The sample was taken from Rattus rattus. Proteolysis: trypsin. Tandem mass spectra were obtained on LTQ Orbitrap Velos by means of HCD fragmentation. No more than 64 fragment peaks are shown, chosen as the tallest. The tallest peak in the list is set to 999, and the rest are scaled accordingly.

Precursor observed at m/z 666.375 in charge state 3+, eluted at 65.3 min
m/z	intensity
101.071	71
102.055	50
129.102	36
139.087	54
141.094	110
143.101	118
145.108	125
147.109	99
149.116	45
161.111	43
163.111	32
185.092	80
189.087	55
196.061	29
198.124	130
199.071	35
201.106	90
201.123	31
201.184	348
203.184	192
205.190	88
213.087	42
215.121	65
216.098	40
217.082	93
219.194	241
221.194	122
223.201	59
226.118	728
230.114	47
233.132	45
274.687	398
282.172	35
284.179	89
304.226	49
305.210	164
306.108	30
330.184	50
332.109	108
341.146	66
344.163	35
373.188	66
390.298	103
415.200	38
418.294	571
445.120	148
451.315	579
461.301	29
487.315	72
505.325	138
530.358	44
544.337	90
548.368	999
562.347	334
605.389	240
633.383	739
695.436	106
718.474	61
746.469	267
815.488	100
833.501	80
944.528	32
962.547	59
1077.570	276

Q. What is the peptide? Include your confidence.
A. [+304.2054]-LSGALSEDPQFPK[+304.2054] [near certain, 99%]

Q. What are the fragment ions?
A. 451.32 y1, 548.37 y2, 274.69 y2++, 695.44 y3, 418.29 b1, 505.33 b2, 562.35 b3, 633.38 b4, 746.47 b5, 833.50 b6, 962.55 b7, 1077.57 b8, 530.36 y2-H2O, 487.32 b2-H2O, 544.34 b3-H2O, 815.49 b6-H2O, 944.53 b7-H2O, 390.30 a1, 605.39 a4, 718.47 a5, 185.09 internal DP-CO, 189.09 internal SE-CO, 198.12 internal PQ-CO, 199.07 internal SE-H2O, 201.12 internal LS, 213.09 internal DP, 216.10 internal SGA, 217.08 internal SE, 226.12 internal PQ, 332.11 internal SED, 341.15 internal DPQ, 373.19 internal PQF, 101.07 Imm-Q, 102.06 Imm-E, 305.21 cleaved tag

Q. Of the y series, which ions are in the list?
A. y1, y2 and y3.